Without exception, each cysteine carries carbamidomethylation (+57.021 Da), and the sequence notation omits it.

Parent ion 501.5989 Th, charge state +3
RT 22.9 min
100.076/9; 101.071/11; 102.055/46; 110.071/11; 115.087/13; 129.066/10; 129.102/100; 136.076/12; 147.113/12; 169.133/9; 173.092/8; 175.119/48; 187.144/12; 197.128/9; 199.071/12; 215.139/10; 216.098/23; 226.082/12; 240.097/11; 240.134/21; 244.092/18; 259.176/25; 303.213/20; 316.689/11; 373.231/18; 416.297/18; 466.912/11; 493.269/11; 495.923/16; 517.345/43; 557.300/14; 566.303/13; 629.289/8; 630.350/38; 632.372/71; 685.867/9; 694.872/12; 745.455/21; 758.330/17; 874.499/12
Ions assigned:
175.119 → y1 +R
303.213 → y2 +K
416.297 → y3 +L
517.345 → y4 +T
259.176 → y4++
632.372 → y5 +D
316.689 → y5++
745.455 → y6 +L
373.231 → y6++
874.499 → y7 +E
566.303 → y9++ +EQ
630.350 → y10++ +K
694.872 → y11++ +E
244.092 → b2 +NE
629.289 → b5 +KEQ
758.330 → b6 +E
493.269 → y8-NH3++
557.300 → y9-H2O++
685.867 → y11-H2O++
226.082 → b2-H2O
216.098 → a2
495.923 → precursor-NH3+++
187.144 → int(TL-CO)
197.128 → int(TL-H2O)
215.139 → int(TL)
101.071 → immonium Q
102.055 → immonium E
Putative peptide: NEKEQELDTLKR
ID confidence: 99%
Modifications: none
Elemental formula: C62H107N19O24
Calculated mass: 1501.7736 Da
Precursor error: +0.8 ppm
Share of listed intensity explained: 70%
Organism: Homo sapiens
Observed mass: 1501.775 Da

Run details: The sample was sourced from Homo sapiens. Digestion was done with trypsin. Frag. method: HCD.